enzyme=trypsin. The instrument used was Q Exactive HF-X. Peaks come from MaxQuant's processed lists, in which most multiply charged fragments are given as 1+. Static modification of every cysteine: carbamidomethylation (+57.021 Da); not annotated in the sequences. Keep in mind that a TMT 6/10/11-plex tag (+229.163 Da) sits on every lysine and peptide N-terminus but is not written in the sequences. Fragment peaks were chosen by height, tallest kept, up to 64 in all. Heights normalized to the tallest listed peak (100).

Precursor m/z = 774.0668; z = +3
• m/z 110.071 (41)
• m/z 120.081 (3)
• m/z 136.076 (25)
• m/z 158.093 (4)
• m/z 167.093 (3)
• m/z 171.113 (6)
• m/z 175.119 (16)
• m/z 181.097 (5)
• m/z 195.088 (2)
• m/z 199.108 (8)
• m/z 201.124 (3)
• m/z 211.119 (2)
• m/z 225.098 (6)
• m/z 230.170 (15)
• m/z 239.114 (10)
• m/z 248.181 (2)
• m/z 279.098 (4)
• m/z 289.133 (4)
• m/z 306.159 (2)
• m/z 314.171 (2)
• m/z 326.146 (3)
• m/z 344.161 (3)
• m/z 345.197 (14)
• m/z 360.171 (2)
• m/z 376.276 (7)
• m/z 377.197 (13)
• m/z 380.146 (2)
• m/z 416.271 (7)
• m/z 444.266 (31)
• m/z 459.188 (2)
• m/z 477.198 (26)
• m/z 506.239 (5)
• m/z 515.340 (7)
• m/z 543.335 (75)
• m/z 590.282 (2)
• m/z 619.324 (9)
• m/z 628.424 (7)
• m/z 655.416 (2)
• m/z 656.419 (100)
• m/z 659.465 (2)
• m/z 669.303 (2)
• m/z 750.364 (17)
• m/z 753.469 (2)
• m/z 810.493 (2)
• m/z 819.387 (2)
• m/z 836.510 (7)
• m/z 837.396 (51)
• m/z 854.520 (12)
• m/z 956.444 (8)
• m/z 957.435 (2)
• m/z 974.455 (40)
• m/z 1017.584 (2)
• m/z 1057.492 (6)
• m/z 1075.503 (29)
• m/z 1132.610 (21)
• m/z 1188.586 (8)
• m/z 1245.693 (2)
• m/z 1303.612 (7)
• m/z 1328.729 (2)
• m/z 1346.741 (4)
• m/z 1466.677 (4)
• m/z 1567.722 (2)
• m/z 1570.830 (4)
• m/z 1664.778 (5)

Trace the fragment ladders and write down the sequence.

Precursor m/z 774.0668 at 3+ works out to 2319.179 Da neutral mass.

y ladder, starting at 19.018 for water plus a proton, read from the C-terminus:
y1 175.119: +156.101 = R
y2 306.159: +131.040 = M
y3 377.197: +71.038 = A
y4 506.239: +129.042 = E
y5 619.324: +113.085 = L/I
y6 750.364: +131.040 = M
y7 837.396: +87.032 = S
y8 974.455: +137.059 = H
y9 1075.503: +101.048 = T
y10 1188.586: +113.083 = L/I
y11 1303.612: +115.026 = D
y12 1466.677: +163.065 = Y
y13 1567.722: +101.045 = T
y14 1664.778: +97.056 = P
Spacing between the final y ion and MH+: 655.41 = a gap, left open

The b series goes from the N-terminus, and its starting value is a proton (1.007):
b1 345.197: +344.190 = D with the terminal +229.16
b2 444.266: +99.069 = V
b3 543.335: +99.069 = V
b4 656.419: +113.084 = L/I
b5 753.469: +97.050 = P
b6 854.520: +101.051 = T
b7 1017.584: +163.064 = Y
b8 1132.610: +115.026 = D
b9 1245.693: +113.083 = L/I
b10 1346.741: +101.048 = T
b12 1570.830: +224.089 = a gap, perhaps H + S

Matched peptide: DVVLPTYDITHSMLEAMR. Calculated mass: 2319.181 Da. The ladders do not distinguish L from I.

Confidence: high
Fragment matches:
110.071	imm H
136.076	imm Y
158.093	y1-NH3
171.113	int(PT-CO)
175.119	y1
181.097	int(PT-H2O)
199.108	int(PT)
211.119	int(TH-CO)
225.098	int(HS)
230.170	cleaved tag
239.114	int(TH)
279.098	int(YD)
289.133	y2-NH3
306.159	y2
314.171	int(LEA)
326.146	int(THS)
345.197	b1
360.171	y3-NH3
377.197	y3
380.146	int(TYD)
416.271	a2
444.266	b2
477.198	int(PTYD)
506.239	y4
515.340	a3
543.335	b3
590.282	int(PTYDI)
619.324	y5
628.424	a4
656.419	b4
750.364	y6
753.469	b5
819.387	y7-H2O
836.510	b6-H2O
837.396	y7
854.520	b6
956.444	y8-H2O
957.435	y8-NH3
974.455	y8
1017.584	b7
1057.492	y9-H2O
1075.503	y9
1132.610	b8
1188.586	y10
1245.693	b9
1303.612	y11
1328.729	b10-H2O
1346.741	b10
1466.677	y12
1567.722	y13
1570.830	b12
1664.778	y14